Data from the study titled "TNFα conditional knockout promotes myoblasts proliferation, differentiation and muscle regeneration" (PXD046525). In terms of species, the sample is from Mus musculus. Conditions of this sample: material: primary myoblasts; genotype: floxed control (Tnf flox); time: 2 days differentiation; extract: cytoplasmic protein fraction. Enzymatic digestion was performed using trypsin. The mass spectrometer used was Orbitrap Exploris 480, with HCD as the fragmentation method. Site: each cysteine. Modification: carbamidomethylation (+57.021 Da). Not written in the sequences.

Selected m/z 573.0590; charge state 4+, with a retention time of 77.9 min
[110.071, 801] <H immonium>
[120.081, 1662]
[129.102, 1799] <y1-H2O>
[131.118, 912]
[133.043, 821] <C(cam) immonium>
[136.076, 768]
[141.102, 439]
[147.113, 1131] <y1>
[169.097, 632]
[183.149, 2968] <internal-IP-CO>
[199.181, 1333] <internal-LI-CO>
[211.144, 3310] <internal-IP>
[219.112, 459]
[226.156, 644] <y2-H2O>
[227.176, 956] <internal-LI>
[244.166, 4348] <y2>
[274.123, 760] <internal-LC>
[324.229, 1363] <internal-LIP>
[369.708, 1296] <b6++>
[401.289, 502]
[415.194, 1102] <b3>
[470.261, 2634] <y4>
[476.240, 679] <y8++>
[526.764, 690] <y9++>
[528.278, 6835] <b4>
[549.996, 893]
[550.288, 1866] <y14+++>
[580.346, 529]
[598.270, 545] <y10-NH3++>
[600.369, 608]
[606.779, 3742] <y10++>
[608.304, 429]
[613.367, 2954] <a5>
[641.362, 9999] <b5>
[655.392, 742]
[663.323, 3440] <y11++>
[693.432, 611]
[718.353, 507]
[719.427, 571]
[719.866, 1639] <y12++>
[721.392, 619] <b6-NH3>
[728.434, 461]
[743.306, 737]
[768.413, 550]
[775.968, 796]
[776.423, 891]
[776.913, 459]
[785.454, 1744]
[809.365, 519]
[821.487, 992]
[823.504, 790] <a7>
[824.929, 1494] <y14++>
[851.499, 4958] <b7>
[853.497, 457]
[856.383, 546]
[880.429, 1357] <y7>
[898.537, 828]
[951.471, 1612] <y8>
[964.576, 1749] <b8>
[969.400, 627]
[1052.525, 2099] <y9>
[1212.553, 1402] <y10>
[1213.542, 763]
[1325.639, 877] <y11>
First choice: REELIPLILCTACLHPEPK
Match confidence: almost certain, 99%
PTMs: only the fixed ones | Theoretical neutral mass: 2288.2021 Da | Explained intensity: 78% | Protein: RAB11-binding protein RELCH (Relch, Q148V7) | Organism: Mus musculus | Order not shown by the fragments: R1-E3, C13-H15, P16-E17
Looks chimeric with: APLQGILQLGQDLKPK (3+), giving b2 169.097 | b6 580.346 | y5 600.369 | b7 693.432 | y6 728.434 | y7 785.454 | b8 821.487 | y8 898.537